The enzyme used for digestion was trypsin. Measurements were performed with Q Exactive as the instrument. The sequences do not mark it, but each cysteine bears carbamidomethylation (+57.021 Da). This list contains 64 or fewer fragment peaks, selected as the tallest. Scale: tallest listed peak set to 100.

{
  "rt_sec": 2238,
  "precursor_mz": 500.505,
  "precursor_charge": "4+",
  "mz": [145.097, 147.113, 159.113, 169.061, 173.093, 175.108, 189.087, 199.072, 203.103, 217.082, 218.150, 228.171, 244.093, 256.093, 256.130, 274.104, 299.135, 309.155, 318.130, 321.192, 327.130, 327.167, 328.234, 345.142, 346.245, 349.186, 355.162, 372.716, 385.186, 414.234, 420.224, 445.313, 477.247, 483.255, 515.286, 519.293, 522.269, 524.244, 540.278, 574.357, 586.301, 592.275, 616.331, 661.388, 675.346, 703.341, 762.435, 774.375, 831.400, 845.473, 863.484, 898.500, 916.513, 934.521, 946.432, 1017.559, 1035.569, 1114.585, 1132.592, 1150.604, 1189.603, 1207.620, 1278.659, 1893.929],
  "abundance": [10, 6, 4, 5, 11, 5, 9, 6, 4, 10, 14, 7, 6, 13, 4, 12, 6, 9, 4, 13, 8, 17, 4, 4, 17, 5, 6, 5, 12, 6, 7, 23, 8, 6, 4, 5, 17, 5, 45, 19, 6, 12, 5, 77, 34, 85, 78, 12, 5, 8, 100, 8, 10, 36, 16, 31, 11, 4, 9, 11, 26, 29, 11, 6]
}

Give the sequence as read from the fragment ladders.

The neutral mass is 1997.991 Da for the 4+ precursor at m/z 500.505.

y series | from C-terminus | start H2O + H+ (19.018):
y1 147.113: +128.095 = K
y2 218.150: +71.037 = A
y3 346.245: +128.095 = K
y4 445.313: +99.068 = V
y5 574.357: +129.044 = E
y6 661.388: +87.031 = S
y7 762.435: +101.047 = T
y8 863.484: +101.049 = T
y9 934.521: +71.037 = A
y10 1035.569: +101.048 = T
y11 1150.604: +115.035 = D
y12 1207.620: +57.016 = G
y13 1278.659: +71.039 = A
Interval from the last y ion to the full peptide (MH+): 720.34 = an open gap

That gives [720.34]AGDTATTSEVKAK; these steps do not settle the rest.

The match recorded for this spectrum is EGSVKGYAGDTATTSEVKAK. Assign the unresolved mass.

EGSVKGY accounts for the 720.34 gap (calc. 720.344).
The peptide's calculated mass is 1997.991 Da.

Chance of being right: 0.99
Peak identities: 145.097 -> internal-TA-28, 147.113 -> y(1), 169.061 -> b(2)-18, 173.093 -> internal-TA, 175.108 -> internal-TT-28, 189.087 -> internal-TS, 199.072 -> internal-DT-18, 203.103 -> internal-TT, 217.082 -> internal-DT, 218.150 -> y(2), 228.171 -> internal-VK, 244.093 -> internal-AGD, 256.093 -> b(3)-18, 274.104 -> b(3), 318.130 -> internal-TSE, 328.234 -> y(3)-18, 345.142 -> internal-AGDT, 346.245 -> y(3), 349.186 -> internal-KGY, 355.162 -> b(4)-18, 372.716 -> y(7)-18^2, 420.224 -> internal-KGYA, 445.313 -> y(4), 483.255 -> b(5)-18, 524.244 -> b(11)-18^2, 540.278 -> b(6)-18, 574.357 -> y(5), 661.388 -> y(6), 703.341 -> b(7)-18, 762.435 -> y(7), 774.375 -> b(8)-18, 831.400 -> b(9)-18, 845.473 -> y(8)-18, 863.484 -> y(8), 916.513 -> y(9)-18, 934.521 -> y(9), 946.432 -> b(10)-18, 1017.559 -> y(10)-18, 1035.569 -> y(10), 1132.592 -> y(11)-18, 1150.604 -> y(11), 1189.603 -> y(12)-18, 1207.620 -> y(12), 1278.659 -> y(13)